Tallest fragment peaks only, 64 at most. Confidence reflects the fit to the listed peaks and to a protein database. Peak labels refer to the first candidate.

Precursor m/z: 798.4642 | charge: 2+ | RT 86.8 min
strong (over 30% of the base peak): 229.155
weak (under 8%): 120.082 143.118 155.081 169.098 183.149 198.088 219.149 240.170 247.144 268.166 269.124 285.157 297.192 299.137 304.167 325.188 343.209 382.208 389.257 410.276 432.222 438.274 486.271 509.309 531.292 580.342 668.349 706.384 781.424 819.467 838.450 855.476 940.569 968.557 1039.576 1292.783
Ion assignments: 229.155 (y2), 247.144 (b2), 304.167 (b3), 531.292 (b5), 855.476 (b9), 968.557 (b10), 668.349 (b7-NH3), 781.424 (b8-NH3), 838.450 (b9-NH3), 219.149 (a2), 155.081 (internal PG), 268.166 (internal PGI), 269.124 (internal NPG), 285.157 (internal GLN), 325.188 (internal LNP), 382.208 (internal GLNP), 432.222 (internal FGLN), 438.274 (internal PGIGL), 509.309 (internal PGIGLA), 120.082 (imm(F))
Ranking: {"VFGLNPGIGLAAGSIPL": 0.90}
Elemental formula: C75H122N18O20
Theoretical neutral mass: 1594.9083 Da
Error: +3.5 ppm
Explained intensity: 84%
Backbone bonds with an ion: 6 of 16
Source protein: Sodium/glutamate symporter (HMPREF9195_01427, A0AA87NRC1)
Specificity: one end was not made by the enzyme

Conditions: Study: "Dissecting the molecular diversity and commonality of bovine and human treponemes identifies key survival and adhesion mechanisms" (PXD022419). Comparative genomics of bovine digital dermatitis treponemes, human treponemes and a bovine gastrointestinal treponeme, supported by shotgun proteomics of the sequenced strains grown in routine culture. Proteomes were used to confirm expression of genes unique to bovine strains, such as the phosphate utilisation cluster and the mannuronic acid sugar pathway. Protease used: trypsin. Spectra from Q Exactive.